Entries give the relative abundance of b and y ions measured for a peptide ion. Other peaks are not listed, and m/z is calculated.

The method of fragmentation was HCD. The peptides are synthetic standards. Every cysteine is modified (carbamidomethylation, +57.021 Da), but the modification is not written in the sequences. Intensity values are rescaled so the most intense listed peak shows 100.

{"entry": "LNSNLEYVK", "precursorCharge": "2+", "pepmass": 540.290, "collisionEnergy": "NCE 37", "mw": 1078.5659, "mz": [147.113, 228.134, 246.181, 315.166, 409.245, 429.209, 538.287, 651.371, 765.414, 852.446, 966.489], "RelativeIntensity": [93, 94, 65, 47, 99, 17, 59, 61, 30, 100, 52], "annotation": ["y1", "b2", "y2", "b3", "y3", "b4", "y4", "y5", "y6", "y7", "y8"]}

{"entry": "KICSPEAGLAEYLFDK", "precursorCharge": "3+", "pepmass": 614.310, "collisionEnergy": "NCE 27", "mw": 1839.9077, "mz": [147.113, 242.186, 262.140, 293.655, 358.176, 393.694, 402.217, 409.208, 422.205, 443.221, 478.747, 489.249, 499.763, 514.266, 522.292, 528.274, 563.793, 578.787, 660.319, 676.840, 685.356, 715.344, 716.861, 720.356, 786.381, 814.398, 843.403, 885.435, 956.487, 998.519, 1027.524, 1055.541, 1126.578, 1156.567, 1319.630], "RelativeIntensity": [8, 1, 11, 3, 4, 5, 6, 21, 21, 6, 18, 10, 4, 11, 18, 2, 2, 5, 2, 2, 44, 25, 2, 1, 15, 63, 90, 100, 25, 9, 7, 15, 7, 6, 2], "annotation": ["y1", "b2", "y2", "b5(2+)", "b6(2+)", "b7(2+)", "b3", "y3", "b8(2+)", "y7(2+)", "b9(2+)", "b4", "y8(2+)", "b10(2+)", "y4", "y9(2+)", "y10(2+)", "b11(2+)", "b12(2+)", "y12(2+)", "y5", "b6", "b13(2+)", "y13(2+)", "b7", "y6", "b8", "y7", "b9", "y8", "b10", "y9", "y10", "b11", "b12"]}

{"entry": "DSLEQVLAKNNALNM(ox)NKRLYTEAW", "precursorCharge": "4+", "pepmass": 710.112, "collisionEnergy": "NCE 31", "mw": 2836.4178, "mz": [203.066, 205.097, 276.134, 316.150, 445.193, 573.251, 606.815, 642.333, 661.335, 672.320, 685.014, 721.348, 722.709, 755.732, 777.890, 798.418, 813.409, 841.432, 870.430, 878.450, 879.127, 927.452, 938.473, 991.499, 1027.018, 1083.560, 1133.094, 1180.611], "RelativeIntensity": [57, 100, 42, 14, 19, 7, 3, 3, 6, 9, 9, 8, 18, 27, 13, 32, 13, 76, 9, 8, 45, 24, 7, 19, 28, 29, 12, 6], "annotation": ["b2", "y1", "y2", "b3", "b4", "b5", "b11(2+)", "b12(2+)", "y16(3+)", "b6", "y17(3+)", "y11(2+)", "y18(3+)", "y19(3+)", "y12(2+)", "y20(3+)", "y13(2+)", "y21(3+)", "y14(2+)", "b23(3+)", "y22(3+)", "y15(2+)", "y7", "y16(2+)", "y17(2+)", "y18(2+)", "y19(2+)", "y9"]}

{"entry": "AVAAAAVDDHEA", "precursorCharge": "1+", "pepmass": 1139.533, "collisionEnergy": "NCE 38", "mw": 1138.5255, "mz": [171.113, 242.150, 313.187, 356.156, 384.224, 455.261, 471.183, 586.210, 1068.496], "RelativeIntensity": [56, 100, 85, 46, 79, 22, 18, 11, 14], "annotation": ["b2", "b3", "b4", "y3", "b5", "b6", "y4", "y5", "y11"]}